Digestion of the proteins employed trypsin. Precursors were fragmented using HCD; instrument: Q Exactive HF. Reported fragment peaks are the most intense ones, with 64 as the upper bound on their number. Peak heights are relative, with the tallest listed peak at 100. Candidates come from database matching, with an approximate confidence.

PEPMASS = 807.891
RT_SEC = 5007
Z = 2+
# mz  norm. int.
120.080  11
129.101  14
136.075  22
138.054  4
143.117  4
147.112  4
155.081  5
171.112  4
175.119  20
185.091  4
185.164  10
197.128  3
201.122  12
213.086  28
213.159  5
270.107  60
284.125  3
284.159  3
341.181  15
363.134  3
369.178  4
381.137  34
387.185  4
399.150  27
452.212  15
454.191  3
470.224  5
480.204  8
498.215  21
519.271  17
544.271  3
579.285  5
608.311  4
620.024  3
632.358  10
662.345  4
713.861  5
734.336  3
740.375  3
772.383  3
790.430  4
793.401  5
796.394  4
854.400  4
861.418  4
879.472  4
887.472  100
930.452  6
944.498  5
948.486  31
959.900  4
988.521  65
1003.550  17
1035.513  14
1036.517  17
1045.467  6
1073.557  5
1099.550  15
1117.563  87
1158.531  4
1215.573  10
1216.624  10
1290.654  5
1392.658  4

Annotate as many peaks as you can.
- 175.119: y1
- 519.271: y4
- 632.358: y5
- 790.430: y7
- 887.472: y8
- 988.521: y9
- 1117.563: y10
- 1216.624: y11
- 284.125: b3
- 399.150: b4
- 498.215: b5
- 1099.550: y10-H2O
- 381.137: b4-H2O
- 480.204: b5-H2O
- 470.224: a5
- 155.081: int(GP)
- 185.091: int(PS)
- 213.086: int(PD)
- 270.107: int(GPD)
- 369.178: int(GPDV)

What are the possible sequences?
(ac)-SGPDVETPSAIQICR 0.99

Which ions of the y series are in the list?
y1, y4, y5, y7, y8, y9, y10 and y11.

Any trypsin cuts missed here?
Zero missed sites.

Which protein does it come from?
Isoform 2 of Cytosolic acyl coenzyme A thioester hydrolase (ACOT7, O00154-2), residues 2 to 16 (not unique: other genes encoding it, 2).